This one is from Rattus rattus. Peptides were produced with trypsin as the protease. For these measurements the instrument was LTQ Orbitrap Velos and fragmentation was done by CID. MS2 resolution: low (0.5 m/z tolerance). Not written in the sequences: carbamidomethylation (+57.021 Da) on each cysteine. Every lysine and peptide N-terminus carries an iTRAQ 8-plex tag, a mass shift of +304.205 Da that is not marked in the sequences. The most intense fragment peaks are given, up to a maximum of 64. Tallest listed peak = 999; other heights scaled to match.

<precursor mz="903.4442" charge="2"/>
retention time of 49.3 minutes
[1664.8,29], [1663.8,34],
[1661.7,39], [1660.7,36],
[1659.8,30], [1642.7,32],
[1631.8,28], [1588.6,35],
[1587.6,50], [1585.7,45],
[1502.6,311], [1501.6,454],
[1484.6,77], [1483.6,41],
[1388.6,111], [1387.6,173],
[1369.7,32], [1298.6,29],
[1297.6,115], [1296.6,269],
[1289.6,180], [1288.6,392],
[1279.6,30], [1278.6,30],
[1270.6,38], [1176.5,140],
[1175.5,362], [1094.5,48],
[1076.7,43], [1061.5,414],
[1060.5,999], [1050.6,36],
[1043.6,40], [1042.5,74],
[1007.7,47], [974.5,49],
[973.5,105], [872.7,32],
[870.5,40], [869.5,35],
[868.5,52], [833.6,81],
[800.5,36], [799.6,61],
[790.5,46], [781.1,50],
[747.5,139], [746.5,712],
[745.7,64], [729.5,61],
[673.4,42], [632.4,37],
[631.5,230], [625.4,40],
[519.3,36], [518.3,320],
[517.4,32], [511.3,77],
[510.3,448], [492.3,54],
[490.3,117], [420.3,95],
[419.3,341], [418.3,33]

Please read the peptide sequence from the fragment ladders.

The precursor at m/z 903.4442, charge 2+, has a neutral mass of 1804.874 Da.

y ions read from the C-terminal end; the starting point is water plus a proton (19.018):
y? 510.3: +491.3 = an unassigned stretch
y? 625.4: +115.1 = D
y? 973.5: +348.1 = an unassigned stretch
y? 1060.5: +87.0 = S
y? 1175.5: +115.0 = D
y? 1288.6: +113.1 = L/I
y? 1387.6: +99.0 = V
Spacing between the final y ion and MH+: 418.3 = N with the terminal +304.21

b series, N-terminal residue first, counted from a proton (1.007):
b1 419.3: +418.3 = N with the terminal +304.21
b2 518.3: +99.0 = V
b3 631.5: +113.2 = L/I
b4 746.5: +115.0 = D
b5 833.6: +87.1 = S
b7 1007.7: +174.1 = tentatively S + S
b8 1094.5: +86.8 = S
b10 1296.6: +202.1 = a gap (could be A + M, or D + S, or T + T, in either order)
b? 1631.8: +335.2 = an unassigned stretch
Going from the last b ion to the whole peptide (MH+ minus water): 156.1 = R

Given the precursor mass, the b ion at 1094.5 and the y ion at 625.4 break bonds that are 87.0 apart: S

The steps fix NVLDS[gap 174.1]SSD[gap 335.2]R, where a mass stands for residues that they leave open. Leu and Ile weigh the same, so both are written L.

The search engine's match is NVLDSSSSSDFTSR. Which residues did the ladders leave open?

SS weighs 174.064, for the gap of 174.1.
FTS weighs 335.148, for the gap of 335.2.
Its calculated mass is 1804.875 Da, and the precursor gives 1804.874.

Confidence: very high, 99%
Ions assigned: 1060.5 y10; 746.5 b4; 510.3 y4; 1061.5 y10 iso1; 1288.6 y12; 1175.5 y11; 419.3 b1; 518.3 b2; 1296.6 b10; 631.5 b3; 1289.6 y12 iso1; 1387.6 y13; 1176.5 y11 iso1; 747.5 b4 iso1; 490.3 a2; 1297.6 b10 iso1; 1388.6 y13 iso1; 973.5 y9; 420.3 b1 iso1; 833.6 b5; 511.3 y4 iso1; 1042.5 y10-H2O; 729.5 b4-NH3; 492.3 y4-H2O; 868.5 y8-H2O; 974.5 y9 iso1; 1094.5 b8; 1007.7 b7; 1076.7 b8-H2O; 625.4 y5; 1043.6 y10-H2O iso1; 1270.6 y12-H2O; 632.4 b3 iso1; 519.3 b2 iso1; 1369.7 y13-H2O; 1279.6 b10-NH3; 1278.6 b10-H2O; 1631.8 b13